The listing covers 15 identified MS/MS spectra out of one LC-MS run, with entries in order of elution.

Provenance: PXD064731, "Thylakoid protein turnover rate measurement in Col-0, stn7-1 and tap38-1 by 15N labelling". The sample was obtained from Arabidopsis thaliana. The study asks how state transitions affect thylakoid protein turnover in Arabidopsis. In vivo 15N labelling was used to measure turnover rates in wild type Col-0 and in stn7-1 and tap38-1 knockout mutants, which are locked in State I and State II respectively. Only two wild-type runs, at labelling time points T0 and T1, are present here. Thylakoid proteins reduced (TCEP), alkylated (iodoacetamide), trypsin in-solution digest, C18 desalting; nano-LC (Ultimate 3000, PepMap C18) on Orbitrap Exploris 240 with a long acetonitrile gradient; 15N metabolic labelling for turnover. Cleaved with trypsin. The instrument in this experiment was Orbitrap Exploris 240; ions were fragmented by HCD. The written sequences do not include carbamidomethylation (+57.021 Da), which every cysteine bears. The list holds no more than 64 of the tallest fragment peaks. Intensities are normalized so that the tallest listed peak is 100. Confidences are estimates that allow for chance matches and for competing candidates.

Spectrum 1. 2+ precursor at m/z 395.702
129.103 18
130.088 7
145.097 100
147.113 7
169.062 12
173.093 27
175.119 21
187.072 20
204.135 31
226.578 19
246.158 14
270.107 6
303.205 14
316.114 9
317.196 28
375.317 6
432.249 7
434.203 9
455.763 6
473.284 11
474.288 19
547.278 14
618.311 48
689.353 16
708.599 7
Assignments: 147.113: y1; 204.135: y2; 303.205: y3; 432.249: y4; 547.278: y5; 618.311: y6; 689.353: y7; 173.093: b2; 129.103: y1-H2O; 130.088: y1-NH3; 145.097: a2; 187.072: int. AD; 316.114: int. ADE
Putative peptide: TAADEVGK - very high

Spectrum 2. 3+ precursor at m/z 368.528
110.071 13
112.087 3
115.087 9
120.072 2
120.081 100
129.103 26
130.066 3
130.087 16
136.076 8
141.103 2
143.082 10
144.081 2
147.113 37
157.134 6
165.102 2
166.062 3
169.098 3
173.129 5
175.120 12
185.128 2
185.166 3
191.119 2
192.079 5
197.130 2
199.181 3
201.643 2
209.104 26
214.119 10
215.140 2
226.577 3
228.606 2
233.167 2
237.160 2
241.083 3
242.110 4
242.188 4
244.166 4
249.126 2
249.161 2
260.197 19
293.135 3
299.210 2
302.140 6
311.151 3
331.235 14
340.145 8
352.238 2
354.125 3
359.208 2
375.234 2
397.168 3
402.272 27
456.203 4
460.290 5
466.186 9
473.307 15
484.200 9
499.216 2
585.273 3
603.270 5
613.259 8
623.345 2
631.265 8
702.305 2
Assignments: 147.113: y1; 260.197: y2; 331.235: y3; 402.272: y4; 201.643: y4 2+; 473.307: y5; 237.160: y5 2+; 209.104: b2; 340.145: b3; 397.168: b4; 484.200: b5; 631.265: b6; 702.305: b7; 129.103: y1-H2O; 130.087: y1-NH3; 242.188: y2-H2O; 466.186: b5-H2O; 613.259: b6-H2O; 456.203: a5; 603.270: a6; 115.087: int. AA-CO; 143.082: int. AA; 157.134: int. AL-CO; 185.128: int. AL; 214.119: int. AAA; 110.071: Imm-H; 120.081: Imm-F
Putative peptide: AHMGSFAAALK - very high

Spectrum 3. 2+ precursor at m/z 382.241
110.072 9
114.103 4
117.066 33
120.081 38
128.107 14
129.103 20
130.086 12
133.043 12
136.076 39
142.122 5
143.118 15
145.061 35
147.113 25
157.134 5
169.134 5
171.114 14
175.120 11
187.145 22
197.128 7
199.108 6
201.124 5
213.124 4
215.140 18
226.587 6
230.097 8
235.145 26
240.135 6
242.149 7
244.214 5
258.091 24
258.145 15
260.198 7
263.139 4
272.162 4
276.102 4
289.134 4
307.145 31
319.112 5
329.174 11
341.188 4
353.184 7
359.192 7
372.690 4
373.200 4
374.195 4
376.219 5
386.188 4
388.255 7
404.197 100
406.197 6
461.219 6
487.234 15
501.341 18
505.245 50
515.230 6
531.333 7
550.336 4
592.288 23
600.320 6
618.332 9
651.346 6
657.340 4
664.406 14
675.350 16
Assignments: 147.113: y1; 260.198: y2; 388.255: y4; 501.341: y5; 664.406: y6; 263.139: b2; 376.219: b3; 129.103: y1-H2O; 130.086: y1-NH3; 235.145: a2; 136.076: Imm-Y
Putative peptide: VYLGALK - high

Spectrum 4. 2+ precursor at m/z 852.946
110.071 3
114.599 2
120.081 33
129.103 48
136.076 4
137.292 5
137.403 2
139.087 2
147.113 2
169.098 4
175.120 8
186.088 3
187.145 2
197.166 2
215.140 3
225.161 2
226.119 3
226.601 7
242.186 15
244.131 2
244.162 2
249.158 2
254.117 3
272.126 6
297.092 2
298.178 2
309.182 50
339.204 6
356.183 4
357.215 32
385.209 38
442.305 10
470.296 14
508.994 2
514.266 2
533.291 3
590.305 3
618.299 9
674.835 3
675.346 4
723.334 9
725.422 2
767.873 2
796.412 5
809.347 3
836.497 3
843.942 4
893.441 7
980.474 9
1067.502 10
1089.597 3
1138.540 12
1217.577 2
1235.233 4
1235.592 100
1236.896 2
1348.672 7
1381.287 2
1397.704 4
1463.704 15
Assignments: 175.120: y1; 723.334: y6; 893.441: y8; 980.474: y9; 1067.502: y10; 1138.540: y11; 1235.592: y12; 618.299: y12 2+; 1348.672: y13; 674.835: y13 2+; 1463.704: y14; 796.412: y15 2+; 242.186: b2; 357.215: b3; 470.296: b4; 725.422: b7; 1217.577: y12-H2O; 225.161: b2-NH3; 339.204: b3-H2O; 442.305: a4; 843.942: p-H2O 2+; 169.098: int. PA; 244.131: int. KD
Putative peptide: LKDLPASSGIMQTMGR - very high

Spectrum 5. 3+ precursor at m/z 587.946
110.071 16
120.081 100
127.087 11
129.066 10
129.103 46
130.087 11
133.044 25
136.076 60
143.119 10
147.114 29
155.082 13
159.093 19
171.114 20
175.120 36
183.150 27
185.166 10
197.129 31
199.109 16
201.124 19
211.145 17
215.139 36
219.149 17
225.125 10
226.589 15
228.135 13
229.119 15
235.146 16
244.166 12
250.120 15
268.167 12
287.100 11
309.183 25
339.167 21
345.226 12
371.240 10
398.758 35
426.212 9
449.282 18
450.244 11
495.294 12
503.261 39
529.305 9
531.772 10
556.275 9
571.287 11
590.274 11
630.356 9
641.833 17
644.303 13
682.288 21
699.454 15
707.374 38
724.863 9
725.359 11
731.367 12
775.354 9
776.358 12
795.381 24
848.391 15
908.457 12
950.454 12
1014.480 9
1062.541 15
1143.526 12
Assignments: 147.114: y1; 495.294: y4; 707.374: y6; 1014.480: y8; 1143.526: y9; 129.103: y1-H2O; 130.087: y1-NH3; 225.125: b2-H2O; 339.167: b3-H2O; 215.139: a2; 120.081: Imm-F; 133.044: Imm-C(cam); 136.076: Imm-Y
Putative peptide: ELNYVECFPDGYKK - high

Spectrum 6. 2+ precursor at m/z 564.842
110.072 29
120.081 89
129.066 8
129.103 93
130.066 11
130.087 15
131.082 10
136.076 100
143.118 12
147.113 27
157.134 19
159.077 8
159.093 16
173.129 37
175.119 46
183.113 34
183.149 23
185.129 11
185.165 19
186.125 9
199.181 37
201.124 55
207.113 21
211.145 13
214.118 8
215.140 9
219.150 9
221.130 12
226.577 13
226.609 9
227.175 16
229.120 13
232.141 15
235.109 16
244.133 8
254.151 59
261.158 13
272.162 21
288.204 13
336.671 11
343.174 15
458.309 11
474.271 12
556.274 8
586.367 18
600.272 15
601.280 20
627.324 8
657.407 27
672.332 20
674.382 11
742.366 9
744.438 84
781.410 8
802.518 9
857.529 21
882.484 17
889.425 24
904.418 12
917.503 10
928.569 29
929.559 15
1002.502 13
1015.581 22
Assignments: 175.119: y1; 288.204: y2; 458.309: y4; 586.367: y5; 657.407: y6; 744.438: y7; 857.529: y8; 928.569: y9; 201.124: b2; 272.162: b3; 183.113: b2-H2O; 254.151: b3-H2O; 173.129: a2
Putative peptide: LSALSAQAVLR - very high

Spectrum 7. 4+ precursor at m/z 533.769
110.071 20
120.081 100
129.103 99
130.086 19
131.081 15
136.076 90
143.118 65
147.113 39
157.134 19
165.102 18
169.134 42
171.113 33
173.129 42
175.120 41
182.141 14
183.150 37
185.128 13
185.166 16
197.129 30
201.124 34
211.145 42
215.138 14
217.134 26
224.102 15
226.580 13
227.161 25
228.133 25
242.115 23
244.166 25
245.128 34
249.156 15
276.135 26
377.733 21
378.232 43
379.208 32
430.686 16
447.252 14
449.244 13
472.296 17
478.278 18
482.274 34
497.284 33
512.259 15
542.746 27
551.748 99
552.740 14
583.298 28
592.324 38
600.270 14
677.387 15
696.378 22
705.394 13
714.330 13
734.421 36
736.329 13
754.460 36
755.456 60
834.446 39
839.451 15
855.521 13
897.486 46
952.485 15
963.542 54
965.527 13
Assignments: 175.120: y1; 379.208: y3; 478.278: y4; 592.324: y5; 705.394: y6; 834.446: y7; 551.748: b10 2+; 600.270: b11 2+; 714.330: b13 2+; 542.746: b10-H2O 2+; 215.138: a2; 110.071: Imm-H; 120.081: Imm-F
Putative peptide: EIHGDIHEGNPVEINVGFR - high

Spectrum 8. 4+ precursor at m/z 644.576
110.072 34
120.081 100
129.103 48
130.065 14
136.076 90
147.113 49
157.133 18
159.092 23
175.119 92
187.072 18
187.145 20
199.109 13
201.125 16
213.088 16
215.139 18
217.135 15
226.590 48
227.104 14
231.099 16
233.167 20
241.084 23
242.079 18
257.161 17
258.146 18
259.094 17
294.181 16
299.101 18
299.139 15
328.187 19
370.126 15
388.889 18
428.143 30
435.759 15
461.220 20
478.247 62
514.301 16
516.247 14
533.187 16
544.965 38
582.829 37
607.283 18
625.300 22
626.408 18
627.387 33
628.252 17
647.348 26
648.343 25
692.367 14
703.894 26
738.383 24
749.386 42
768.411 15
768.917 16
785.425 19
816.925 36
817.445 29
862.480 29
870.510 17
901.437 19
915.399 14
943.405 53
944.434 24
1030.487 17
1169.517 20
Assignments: 175.119: y1; 514.301: y9 2+; 582.829: y10 2+; 388.889: y10 3+; 647.348: y11 2+; 703.894: y12 2+; 768.411: y13 2+; 816.925: y14 2+; 544.965: y14 3+; 241.084: b2; 628.252: b5; 943.405: b8; 1169.517: b10; 213.088: a2; 110.072: Imm-H; 120.081: Imm-F; 768.917: y13 2+ isotope
Putative peptide: (pyro)-QECARPFAPELEHVCGRPLGLR - high

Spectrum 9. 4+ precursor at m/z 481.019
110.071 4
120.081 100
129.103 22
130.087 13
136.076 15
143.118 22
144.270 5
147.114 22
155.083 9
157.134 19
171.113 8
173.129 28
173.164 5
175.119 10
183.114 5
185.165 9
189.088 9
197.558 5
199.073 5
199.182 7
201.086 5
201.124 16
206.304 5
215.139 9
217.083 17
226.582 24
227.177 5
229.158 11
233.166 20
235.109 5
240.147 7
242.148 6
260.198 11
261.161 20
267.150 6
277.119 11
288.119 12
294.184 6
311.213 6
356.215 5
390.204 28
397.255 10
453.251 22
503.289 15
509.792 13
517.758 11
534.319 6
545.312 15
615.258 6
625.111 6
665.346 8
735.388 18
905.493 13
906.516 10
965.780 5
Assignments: 147.114: y1; 260.198: y2; 397.255: y3; 534.319: y4; 735.388: y6; 905.493: y8; 453.251: y8 2+; 509.792: y9 2+; 545.312: y10 2+; 261.161: b2; 390.204: b3; 503.289: b4; 129.103: y1-H2O; 130.087: y1-NH3; 233.166: a2; 143.118: int. LG-CO; 171.113: int. LG; 173.129: int. LS-CO; 183.114: int. LS-H2O; 189.088: int. SE-CO; 199.073: int. SE-H2O; 199.182: int. LL-CO; 201.086: int. EA; 201.124: int. LS; 217.083: int. SE; 227.177: int. LL; 277.119: int. FE; 288.119: int. SEA; 110.071: Imm-H; 120.081: Imm-F
Putative peptide: LFELLSEALGLNSHHLK - very high

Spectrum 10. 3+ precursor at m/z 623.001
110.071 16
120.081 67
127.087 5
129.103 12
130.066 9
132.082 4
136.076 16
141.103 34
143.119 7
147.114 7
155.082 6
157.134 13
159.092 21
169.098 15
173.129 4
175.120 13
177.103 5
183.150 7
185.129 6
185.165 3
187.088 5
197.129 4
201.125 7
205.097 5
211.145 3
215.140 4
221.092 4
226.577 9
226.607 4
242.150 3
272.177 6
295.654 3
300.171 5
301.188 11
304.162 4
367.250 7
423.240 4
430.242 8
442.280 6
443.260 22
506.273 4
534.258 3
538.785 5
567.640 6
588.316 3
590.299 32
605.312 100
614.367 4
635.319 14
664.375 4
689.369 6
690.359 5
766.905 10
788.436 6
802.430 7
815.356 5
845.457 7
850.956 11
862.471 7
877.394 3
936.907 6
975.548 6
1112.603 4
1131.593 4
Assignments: 147.114: y1; 590.299: y5; 295.654: y5 2+; 689.369: y6; 788.436: y7; 185.129: b2; 242.150: b3; 534.258: b5; 129.103: y1-H2O; 157.134: a2; 120.081: Imm-F; 136.076: Imm-Y
Putative peptide: ALGYEIVGFEVVPCSVK - high

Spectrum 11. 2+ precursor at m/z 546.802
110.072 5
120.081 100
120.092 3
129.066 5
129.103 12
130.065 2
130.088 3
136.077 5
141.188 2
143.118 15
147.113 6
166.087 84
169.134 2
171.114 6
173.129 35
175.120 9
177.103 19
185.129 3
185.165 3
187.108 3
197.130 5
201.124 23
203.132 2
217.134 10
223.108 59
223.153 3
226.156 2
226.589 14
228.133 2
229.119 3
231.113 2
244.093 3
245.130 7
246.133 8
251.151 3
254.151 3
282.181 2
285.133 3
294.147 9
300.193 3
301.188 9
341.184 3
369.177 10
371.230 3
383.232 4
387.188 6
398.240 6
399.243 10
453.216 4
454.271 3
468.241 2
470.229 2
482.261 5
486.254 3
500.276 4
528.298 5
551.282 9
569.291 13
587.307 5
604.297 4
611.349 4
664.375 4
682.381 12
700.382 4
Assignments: 147.113: y1; 611.349: y5; 171.114: b2; 482.261: b5; 569.291: b6; 682.381: b7; 129.103: y1-H2O; 130.088: y1-NH3; 551.282: b6-H2O; 664.375: b7-H2O; 143.118: a2; 454.271: a5; 136.077: Imm-Y
Putative peptide: GIVPDSITYK - high

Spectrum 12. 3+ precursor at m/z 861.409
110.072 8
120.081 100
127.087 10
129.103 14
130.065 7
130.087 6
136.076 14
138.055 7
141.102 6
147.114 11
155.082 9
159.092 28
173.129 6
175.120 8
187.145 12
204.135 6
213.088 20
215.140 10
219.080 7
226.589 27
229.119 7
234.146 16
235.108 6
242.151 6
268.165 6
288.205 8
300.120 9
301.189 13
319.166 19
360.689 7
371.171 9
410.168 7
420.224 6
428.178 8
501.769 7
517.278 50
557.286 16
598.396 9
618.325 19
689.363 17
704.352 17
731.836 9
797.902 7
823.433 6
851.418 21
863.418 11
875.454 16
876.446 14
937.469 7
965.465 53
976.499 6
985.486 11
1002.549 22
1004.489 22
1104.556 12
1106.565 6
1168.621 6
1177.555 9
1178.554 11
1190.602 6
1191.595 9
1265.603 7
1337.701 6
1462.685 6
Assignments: 147.114: y1; 234.146: y2; 420.224: y3; 517.278: y4; 618.325: y5; 689.363: y6; 875.454: y7; 1004.489: y8; 1190.602: y10; 557.286: b4; 704.352: b5; 851.418: b6; 965.465: b7; 1177.555: b9; 129.103: y1-H2O; 130.087: y1-NH3; 731.836: b12-NH3 2+; 823.433: a6; 937.469: a7; 213.088: int. PD; 229.119: int. VE; 300.120: int. PDS; 371.171: int. PWS; 428.178: int. PDSQ; 120.081: Imm-F; 159.092: Imm-W; 1178.554: b9 isotope
Putative peptide: RWVDFFNPDSQSVEWATPWSK - very high

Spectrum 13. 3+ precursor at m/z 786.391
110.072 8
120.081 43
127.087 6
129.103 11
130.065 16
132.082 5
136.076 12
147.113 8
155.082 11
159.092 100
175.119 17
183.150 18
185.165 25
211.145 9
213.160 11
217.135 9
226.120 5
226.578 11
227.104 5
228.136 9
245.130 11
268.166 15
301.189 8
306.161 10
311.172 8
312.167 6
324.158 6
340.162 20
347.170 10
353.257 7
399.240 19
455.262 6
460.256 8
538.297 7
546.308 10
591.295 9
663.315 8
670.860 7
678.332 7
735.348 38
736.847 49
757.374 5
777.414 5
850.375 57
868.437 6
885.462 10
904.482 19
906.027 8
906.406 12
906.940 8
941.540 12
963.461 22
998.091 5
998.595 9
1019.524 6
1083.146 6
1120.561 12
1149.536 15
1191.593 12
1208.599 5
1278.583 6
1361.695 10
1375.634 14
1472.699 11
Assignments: 175.119: y1; 347.170: y3; 460.256: y4; 591.295: y5; 678.332: y6; 735.348: y7; 850.375: y8; 963.461: y9; 1149.536: y10; 1278.583: y11; 1375.634: y12; 1472.699: y13; 736.847: y13 2+; 213.160: b2; 399.240: b3; 546.308: b4; 885.462: b8; 1208.599: b11; 868.437: b8-NH3; 1191.593: b11-NH3; 185.165: a2; 127.087: int. PG-CO; 155.082: int. PG; 217.135: int. FP-CO; 226.120: int. PGA; 227.104: int. PE; 245.130: int. FP; 324.158: int. PPE; 340.162: int. PGAN; 120.081: Imm-F; 159.092: Imm-W
Putative peptide: LVWFPGANPPEWLDGSMIGDR - very high

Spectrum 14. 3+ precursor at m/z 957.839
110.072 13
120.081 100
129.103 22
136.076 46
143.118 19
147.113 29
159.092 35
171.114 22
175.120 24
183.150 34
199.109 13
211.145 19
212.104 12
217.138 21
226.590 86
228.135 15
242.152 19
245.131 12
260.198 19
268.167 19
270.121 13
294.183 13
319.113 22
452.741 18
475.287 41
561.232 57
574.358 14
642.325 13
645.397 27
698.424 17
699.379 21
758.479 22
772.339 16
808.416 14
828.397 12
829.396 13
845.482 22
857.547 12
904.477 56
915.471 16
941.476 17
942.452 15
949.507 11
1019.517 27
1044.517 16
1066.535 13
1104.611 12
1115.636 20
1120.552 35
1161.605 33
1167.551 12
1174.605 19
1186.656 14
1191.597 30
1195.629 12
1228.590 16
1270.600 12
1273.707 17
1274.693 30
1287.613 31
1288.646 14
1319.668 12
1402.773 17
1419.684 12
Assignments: 147.113: y1; 475.287: y4; 574.358: y5; 645.397: y6; 758.479: y7; 857.547: y8; 1115.636: y10; 1186.656: y11; 1273.707: y12; 245.131: b2; 915.471: b8; 1044.517: b9; 1287.613: b11; 129.103: y1-H2O; 1270.600: b11-NH3; 217.138: a2; 159.092: Imm-W
Putative peptide: IMTGIWNVEENPLTSAEEVLAVSLQK - very high

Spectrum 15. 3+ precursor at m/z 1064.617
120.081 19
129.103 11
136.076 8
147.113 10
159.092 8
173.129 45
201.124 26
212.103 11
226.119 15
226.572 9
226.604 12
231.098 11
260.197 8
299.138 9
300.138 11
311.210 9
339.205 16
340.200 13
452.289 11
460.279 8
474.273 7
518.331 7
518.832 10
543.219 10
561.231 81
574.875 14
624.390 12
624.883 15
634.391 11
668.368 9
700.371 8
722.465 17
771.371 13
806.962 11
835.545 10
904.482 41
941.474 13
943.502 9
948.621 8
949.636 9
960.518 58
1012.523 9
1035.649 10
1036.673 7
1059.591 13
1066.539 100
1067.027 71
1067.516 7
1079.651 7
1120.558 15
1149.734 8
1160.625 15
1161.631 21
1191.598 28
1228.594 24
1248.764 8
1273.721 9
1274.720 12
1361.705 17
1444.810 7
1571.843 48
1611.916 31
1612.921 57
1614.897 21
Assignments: 147.113: y1; 474.273: y4; 960.518: y8; 1059.591: y9; 1160.625: y10; 1273.721: y11; 1611.916: y15; 201.124: b2; 1035.649: b10; 518.331: b10 2+; 574.875: b11 2+; 129.103: y1-H2O; 173.129: a2; 226.119: int. PAG; 339.205: int. PAGL; 340.200: int. PNK; 452.289: int. PAGLL; 700.371: int. PFLENV; 120.081: Imm-F; 1161.631: y10 isotope; 1274.720: y11 isotope; 1612.921: y15 isotope
Putative peptide: TVPNKLLGVLLM(ox)VSVPAGLLTVPFLENVNK - high